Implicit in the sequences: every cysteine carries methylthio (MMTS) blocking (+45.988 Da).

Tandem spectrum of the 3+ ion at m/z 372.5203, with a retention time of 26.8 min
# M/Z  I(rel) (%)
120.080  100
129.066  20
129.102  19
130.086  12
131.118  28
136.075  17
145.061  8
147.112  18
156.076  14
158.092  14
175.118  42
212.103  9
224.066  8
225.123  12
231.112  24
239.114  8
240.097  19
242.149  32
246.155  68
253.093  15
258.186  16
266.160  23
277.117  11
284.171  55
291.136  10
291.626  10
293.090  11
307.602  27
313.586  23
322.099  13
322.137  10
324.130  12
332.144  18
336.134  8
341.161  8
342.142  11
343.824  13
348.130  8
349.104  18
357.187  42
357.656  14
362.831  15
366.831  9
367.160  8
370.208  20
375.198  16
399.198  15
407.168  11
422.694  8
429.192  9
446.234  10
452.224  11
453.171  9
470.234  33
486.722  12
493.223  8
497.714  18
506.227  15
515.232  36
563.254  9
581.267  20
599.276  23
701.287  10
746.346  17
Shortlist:
  LQQFEADHK - high, 99%
PTMs: none | Elemental formula: C49H74N14O16 | Calculated mass: 1114.5407 Da | Error: -1.5 ppm | Intensity explained: 39% | Cleavages seen: 7 of 8 | Precursor neutral mass: 1114.539 Da
Peaks accounted for: y1 at 147.112; y2 at 284.171; y3 at 399.198; y4 at 470.234; y5 at 599.276; y6 at 746.346; b2 at 242.149; b3 at 370.208; y1-H2O at 129.102; y1-NH3 at 130.086; y2-H2O at 266.160; y4-H2O at 452.224; y5-H2O at 581.267; y5-H2O++ at 291.136; y5-NH3++ at 291.626; y7-NH3++ at 429.192; y8-NH3++ at 493.223; b2-NH3 at 225.123; internal ADH at 324.130; internal EADH at 453.171; Imm-F at 120.080

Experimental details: Biological source: Marchantia polymorpha. The sample was digested using trypsin. Setup: Orbitrap Exploris 480, HCD.